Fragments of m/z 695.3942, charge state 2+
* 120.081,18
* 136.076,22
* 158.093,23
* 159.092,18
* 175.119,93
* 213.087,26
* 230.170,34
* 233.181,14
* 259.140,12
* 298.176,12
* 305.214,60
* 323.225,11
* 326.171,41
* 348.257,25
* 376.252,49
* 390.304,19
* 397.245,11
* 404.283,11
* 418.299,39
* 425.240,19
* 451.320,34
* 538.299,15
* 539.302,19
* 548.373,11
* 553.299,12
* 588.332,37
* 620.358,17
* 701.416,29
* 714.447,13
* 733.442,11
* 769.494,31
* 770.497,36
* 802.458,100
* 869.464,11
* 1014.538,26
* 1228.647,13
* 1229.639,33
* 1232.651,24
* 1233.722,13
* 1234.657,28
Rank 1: [TMTpro]-APDLVQWTR (confident, 99%)
Modifications: a TMTpro tag on the N-terminus; Elemental formula: C57[13C]7H101N15[15N]2O17; Precursor mass error: +0.1 ppm; Matched intensity: 51%; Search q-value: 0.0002; Residues whose order the peaks leave open: P2-D3, V5-T8
Explained peaks: 158.09 (y1-NH3), 159.09 (imm W), 175.12 (y1), 259.14 (y2-NH3), 305.21 (cleaved tag), 326.17 (int(PDL)), 348.26 (a1), 376.25 (b1), 425.24 (int(PDLV)), 553.30 (int(PDLVQ)), 588.33 (b3), 701.42 (b4), 802.46 (y6), 1014.54 (y8)

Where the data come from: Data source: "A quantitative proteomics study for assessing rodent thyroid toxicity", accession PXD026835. The sample originates from Rattus norvegicus. The sample: strain: Wistar (RjHan:WI), male; material: liver; fraction: 1. Cleavage enzyme: trypsin. The fragmentation method was HCD, and the measurements were made on Q Exactive HF.